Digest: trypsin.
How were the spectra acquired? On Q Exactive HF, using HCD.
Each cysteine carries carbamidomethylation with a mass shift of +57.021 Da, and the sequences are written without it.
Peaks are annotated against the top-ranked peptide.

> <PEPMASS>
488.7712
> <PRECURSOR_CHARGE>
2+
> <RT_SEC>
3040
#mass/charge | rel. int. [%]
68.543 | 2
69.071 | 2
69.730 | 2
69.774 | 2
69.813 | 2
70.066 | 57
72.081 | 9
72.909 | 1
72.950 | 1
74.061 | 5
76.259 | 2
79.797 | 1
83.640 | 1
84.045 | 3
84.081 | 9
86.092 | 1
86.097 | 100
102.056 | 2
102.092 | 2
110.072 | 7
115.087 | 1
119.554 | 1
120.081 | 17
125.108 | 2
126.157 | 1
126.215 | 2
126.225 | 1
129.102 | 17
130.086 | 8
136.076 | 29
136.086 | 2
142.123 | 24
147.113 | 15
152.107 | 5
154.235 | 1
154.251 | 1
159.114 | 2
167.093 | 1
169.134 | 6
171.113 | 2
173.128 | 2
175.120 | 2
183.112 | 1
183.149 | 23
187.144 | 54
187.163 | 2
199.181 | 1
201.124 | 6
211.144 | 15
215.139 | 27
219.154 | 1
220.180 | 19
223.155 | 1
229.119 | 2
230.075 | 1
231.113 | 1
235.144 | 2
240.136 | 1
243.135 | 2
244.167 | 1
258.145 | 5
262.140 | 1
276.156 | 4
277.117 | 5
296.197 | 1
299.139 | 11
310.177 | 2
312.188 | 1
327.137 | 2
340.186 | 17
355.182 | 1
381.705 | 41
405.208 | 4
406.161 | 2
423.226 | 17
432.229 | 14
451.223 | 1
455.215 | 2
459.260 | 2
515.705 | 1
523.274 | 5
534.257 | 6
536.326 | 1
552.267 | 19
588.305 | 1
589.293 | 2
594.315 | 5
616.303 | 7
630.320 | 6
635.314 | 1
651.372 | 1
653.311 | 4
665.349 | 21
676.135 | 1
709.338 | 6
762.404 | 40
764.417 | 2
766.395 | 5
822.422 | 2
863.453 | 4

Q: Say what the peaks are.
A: 147.113: y1 +K | 276.156: y2 +E | 423.226: y3 +F | 552.267: y4 +E | 665.349: y5 +L | 762.404: y6 +P | 381.705: y6++ | 863.453: y7 +T | 432.229: y7++ | 215.139: b2 +IT | 129.102: y1-H2O | 130.086: y1-NH3 | 258.145: y2-H2O | 534.257: y4-H2O | 187.144: a2 | 183.149: internal PL-CO | 211.144: internal PL | 243.135: internal LE | 277.117: internal EF | 340.186: internal PLE | 406.161: internal EFE | 70.066: imm. P | 74.061: imm. T | 84.045: imm. E-H2O | 84.081: imm. K-NH3 | 86.097: imm. L/I | 102.056: imm. E | 120.081: imm. F

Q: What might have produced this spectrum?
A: ITPLEFEK - 99%